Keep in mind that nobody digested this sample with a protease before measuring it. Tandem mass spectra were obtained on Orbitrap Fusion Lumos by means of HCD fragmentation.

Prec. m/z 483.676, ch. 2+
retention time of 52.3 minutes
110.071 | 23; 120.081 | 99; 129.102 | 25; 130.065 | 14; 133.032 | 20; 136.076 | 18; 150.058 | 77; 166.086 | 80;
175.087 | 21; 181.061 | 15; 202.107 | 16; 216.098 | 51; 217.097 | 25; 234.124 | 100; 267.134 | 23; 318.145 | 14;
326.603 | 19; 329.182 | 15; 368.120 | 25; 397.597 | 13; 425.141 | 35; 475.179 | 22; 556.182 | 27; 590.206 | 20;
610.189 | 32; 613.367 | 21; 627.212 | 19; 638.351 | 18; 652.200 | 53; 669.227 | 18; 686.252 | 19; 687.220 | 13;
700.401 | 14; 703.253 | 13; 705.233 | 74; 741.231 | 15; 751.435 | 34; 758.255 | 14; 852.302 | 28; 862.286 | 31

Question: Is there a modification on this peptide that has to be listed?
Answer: No, there is none to report.

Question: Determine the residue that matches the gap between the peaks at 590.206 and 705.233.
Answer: Measured gap 115.027 versus residue mass 115.027: a match to aspartate (D).

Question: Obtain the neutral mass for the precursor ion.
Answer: 965.337 Da, where the mass equals 2 times (m/z − 1.00728).

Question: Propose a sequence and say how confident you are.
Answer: NFDDHGMM
Estimated confidence: 99%

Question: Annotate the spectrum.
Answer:
150.058: y1 +M
475.179: y4 +HGM
590.206: y5 +D
705.233: y6 +D
852.302: y7 +F
686.252: b6
687.220: y6-H2O
669.227: b6-NH3
234.124: a2
368.120: int(DDH)
425.141: int(DDHG)
110.071: H immonium
120.081: F immonium